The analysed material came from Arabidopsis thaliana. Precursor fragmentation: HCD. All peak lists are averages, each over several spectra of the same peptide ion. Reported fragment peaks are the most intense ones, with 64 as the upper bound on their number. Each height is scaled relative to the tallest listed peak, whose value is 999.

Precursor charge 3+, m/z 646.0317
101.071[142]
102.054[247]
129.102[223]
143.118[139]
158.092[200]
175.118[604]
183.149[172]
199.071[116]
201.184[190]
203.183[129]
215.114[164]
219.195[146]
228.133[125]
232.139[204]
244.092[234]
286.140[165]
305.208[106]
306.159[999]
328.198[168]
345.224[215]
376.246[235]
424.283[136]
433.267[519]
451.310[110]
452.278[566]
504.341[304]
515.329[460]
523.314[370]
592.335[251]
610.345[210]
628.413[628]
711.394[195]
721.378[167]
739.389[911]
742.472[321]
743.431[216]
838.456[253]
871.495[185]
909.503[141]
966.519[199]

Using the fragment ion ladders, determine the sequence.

Since the precursor at m/z 646.0317 has charge 3+, its neutral mass is 1935.073 Da.

We read the y series from the C-terminus, starting from water plus a proton (19.018):
y1 175.118: +156.100 = R
y2 232.139: +57.021 = G
y3 345.224: +113.085 = L/I
y5 515.329: +170.105 = a gap that could be A + V, or G + L/I
y6 628.413: +113.084 = L/I
y7 743.431: +115.018 = D
y8 871.495: +128.064 = Q
Taking the last y ion from MH+ leaves 1064.59 = an unassigned stretch

The b-ion series, read from the N-terminus, with a start of 1.007 (one proton):
b1 452.278: +451.271 = F with the terminal +304.21
b2 523.314: +71.036 = A
b3 610.345: +87.031 = S
b4 739.389: +129.044 = E
b5 838.456: +99.067 = V
b6 909.503: +71.047 = A
b7 966.519: +57.016 = G

The complement of y 871.495 lies 99.07 from b 966.519: V

Together the steps give (itraq8)-FASEVAGVQDL<170.105>LGR, with each open stretch written as its mass. L stands for leucine or isoleucine, which have the same mass.

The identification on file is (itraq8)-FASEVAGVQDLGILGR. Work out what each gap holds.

Gap 170.105 -> GI (170.106)
Calculated mass 1935.073 Da; observed 1935.073 Da.

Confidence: almost certain
Explained peaks:
- 101.071: imm. Q
- 102.054: imm. E
- 158.092: y1-NH3
- 175.118: y1
- 215.114: y2-NH3
- 228.133: int VQ
- 232.139: y2
- 244.092: int QD
- 286.140: int DLG
- 305.208: cleaved tag
- 328.198: y3-NH3
- 345.224: y3
- 424.283: a1
- 452.278: b1
- 515.329: y5
- 523.314: b2
- 592.335: b3-H2O
- 610.345: b3
- 628.413: y6
- 711.394: a4
- 721.378: b4-H2O
- 739.389: b4
- 743.431: y7
- 838.456: b5
- 871.495: y8
- 909.503: b6
- 966.519: b7